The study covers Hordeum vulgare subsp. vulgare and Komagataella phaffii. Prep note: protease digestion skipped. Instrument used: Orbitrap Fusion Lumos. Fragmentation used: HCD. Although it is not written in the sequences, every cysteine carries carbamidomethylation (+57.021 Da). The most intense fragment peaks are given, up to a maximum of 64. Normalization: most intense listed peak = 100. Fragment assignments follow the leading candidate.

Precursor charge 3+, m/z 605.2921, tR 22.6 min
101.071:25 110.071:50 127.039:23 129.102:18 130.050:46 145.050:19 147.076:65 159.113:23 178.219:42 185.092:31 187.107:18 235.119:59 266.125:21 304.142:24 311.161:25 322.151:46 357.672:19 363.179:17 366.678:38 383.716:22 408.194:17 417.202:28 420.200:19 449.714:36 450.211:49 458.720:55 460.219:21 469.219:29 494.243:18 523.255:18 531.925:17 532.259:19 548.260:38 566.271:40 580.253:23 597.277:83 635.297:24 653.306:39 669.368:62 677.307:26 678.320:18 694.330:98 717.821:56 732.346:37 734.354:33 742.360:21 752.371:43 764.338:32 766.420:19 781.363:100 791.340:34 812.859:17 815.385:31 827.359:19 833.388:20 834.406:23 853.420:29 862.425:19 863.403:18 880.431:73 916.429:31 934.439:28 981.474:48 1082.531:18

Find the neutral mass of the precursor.
The expression (m/z − 1.00728) × 3 evaluates to 1812.854 Da.

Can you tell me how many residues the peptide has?
17 amino acid residues.

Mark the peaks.
imm Q at 101.071, imm H at 110.071, y1-NH3 at 130.050, y1 at 147.076, VS-CO internal at 159.113, b2 at 185.092, VS internal at 187.107, PH internal at 235.119, HQ internal at 266.125, b3-H2O at 304.142, b3 at 322.151, b7-H2O^2 at 357.672, PHQ internal at 363.179, b7^2 at 366.678, b8-H2O^2 at 408.194, b8^2 at 417.202, HPGQ internal at 420.200, SPHQ internal at 450.211, b9-H2O^2 at 458.720, y4 at 460.219, PHQGQ internal at 548.260, y5-NH3 at 580.253, y5 at 597.277, y6-NH3 at 677.307, y6 at 694.330, b7 at 732.346, y7-NH3 at 764.338, y7 at 781.363, y15^2 at 815.385, b8 at 833.388, b16^2 at 834.406, y8-H2O at 862.425, y8-NH3 at 863.403, y8 at 880.431, b9-H2O at 916.429, b9 at 934.439, y9 at 981.474, y10 at 1082.531

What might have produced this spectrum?
* SPHPGQQTTVSPHQGQQ | 0.99

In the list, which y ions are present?
y1, y4, y5, y6, y7, y8, y9, y10 and y15.

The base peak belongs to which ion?
m/z 781.363 corresponds to y7, i.e. the last 7 residues (SPHQGQQ), charge 1+.

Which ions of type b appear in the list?
b2, b3, b7, b8, b9 and b16.